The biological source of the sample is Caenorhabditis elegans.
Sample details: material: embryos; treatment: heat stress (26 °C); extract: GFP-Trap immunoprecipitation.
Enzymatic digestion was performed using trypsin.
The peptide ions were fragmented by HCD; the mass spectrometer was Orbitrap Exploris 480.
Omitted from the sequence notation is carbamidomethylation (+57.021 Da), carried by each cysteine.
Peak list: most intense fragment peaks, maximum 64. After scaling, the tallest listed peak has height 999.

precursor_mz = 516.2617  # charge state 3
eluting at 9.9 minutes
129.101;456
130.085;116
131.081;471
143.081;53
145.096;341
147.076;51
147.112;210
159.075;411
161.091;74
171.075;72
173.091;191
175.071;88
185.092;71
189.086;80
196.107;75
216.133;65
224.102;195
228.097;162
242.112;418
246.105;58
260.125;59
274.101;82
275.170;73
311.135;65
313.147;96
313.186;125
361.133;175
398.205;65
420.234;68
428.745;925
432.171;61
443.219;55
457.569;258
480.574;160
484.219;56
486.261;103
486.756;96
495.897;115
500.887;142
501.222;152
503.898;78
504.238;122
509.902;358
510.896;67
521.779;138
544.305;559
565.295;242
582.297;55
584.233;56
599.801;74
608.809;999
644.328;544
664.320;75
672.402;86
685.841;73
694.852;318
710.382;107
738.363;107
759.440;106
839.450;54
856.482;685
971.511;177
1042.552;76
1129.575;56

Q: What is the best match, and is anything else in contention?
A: ASTASSADPSKPTAQK (prob. 99%)

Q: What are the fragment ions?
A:
147.112 y1
275.170 y2
544.305 y5
672.402 y6
759.440 y7
856.482 y8
428.745 y8^2
971.511 y9
486.261 y9^2
1042.552 y10
521.779 y10^2
1129.575 y11
565.295 y11^2
608.809 y12^2
644.328 y13^2
694.852 y14^2
738.363 y15^2
159.075 b2
260.125 b3
129.101 y1-H2O
130.085 y1-NH3
839.450 y8-NH3
420.234 y8-NH3^2
599.801 y12-H2O^2
685.841 y14-H2O^2
242.112 b3-H2O
313.147 b4-H2O
131.081 a2
145.096 TA-CO internal
147.076 SS-CO internal
161.091 ST-CO internal
171.075 ST-H2O internal
173.091 TA internal
175.071 SS internal
185.092 PS internal
189.086 ST internal
216.133 SK internal
228.097 ASS-H2O internal
246.105 ASS internal
274.101 SAD internal
313.186 PSK internal
361.133 SSAD internal
398.205 PTAQ internal

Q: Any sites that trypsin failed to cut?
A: It has none.

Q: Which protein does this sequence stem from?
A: 26S proteasome regulatory subunit 8 (rpt-6, Q9XTT9), residues 5 to 20.

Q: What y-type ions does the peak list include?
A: y1, y2, y5, y6, y7, y8, y9, y10, y11, y12, y13, y14 and y15.

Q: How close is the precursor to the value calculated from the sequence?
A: With a calculated m/z of 516.2618, the error comes to -0.1 ppm.